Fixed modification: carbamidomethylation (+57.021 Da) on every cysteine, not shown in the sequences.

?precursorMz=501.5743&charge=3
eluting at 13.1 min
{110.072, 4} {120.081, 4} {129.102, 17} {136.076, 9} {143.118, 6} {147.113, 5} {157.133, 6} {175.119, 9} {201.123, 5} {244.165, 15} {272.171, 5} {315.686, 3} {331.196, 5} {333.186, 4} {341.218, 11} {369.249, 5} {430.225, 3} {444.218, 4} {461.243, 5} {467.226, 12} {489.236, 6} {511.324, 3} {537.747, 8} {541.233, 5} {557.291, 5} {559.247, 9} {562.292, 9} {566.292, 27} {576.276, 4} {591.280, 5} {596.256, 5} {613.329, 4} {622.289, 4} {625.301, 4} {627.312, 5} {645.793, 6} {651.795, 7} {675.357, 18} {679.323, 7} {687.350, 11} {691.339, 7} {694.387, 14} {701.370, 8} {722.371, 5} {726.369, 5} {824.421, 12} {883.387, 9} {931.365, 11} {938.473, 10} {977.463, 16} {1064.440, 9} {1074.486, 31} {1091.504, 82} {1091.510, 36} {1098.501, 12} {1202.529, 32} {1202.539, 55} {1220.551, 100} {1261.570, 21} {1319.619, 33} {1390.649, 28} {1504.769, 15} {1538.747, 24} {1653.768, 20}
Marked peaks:
* 1261.57 = y10+
* 129.10 = y1-H2O+
* 244.17 = y2+
* 1098.50 = y9+
* 824.42 = y7+
* 938.47 = y8+
* 136.08 = imm. Y
* 679.32 = y11-NH3++
* 147.11 = y1+
* 541.23 = y9-NH3++
* 331.20 = y3+
* 622.29 = y10-H2O++
* 110.07 = imm. H
Proposed peptide: AGLYCNHQDLSPK
Assignment confidence: 0.90
Chemical formula: C64H99N19O21S | Calculated monoisotopic mass: 1501.6984 Da | Precursor mass error: +1.8 ppm | Share of listed intensity explained: 14% | Bond coverage: 7 of 12 | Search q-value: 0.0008 | Protein's organism: Chlamydomonas reinhardtii

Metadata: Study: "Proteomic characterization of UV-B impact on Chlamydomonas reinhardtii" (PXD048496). This one is from Chlamydomonas reinhardtii. Experimental condition: material: cells, membrane-enriched pellet; treatment: UV-B; time: 16 h; medium: High Salt Medium. Protease used: trypsin. Data acquired on Q Exactive HF.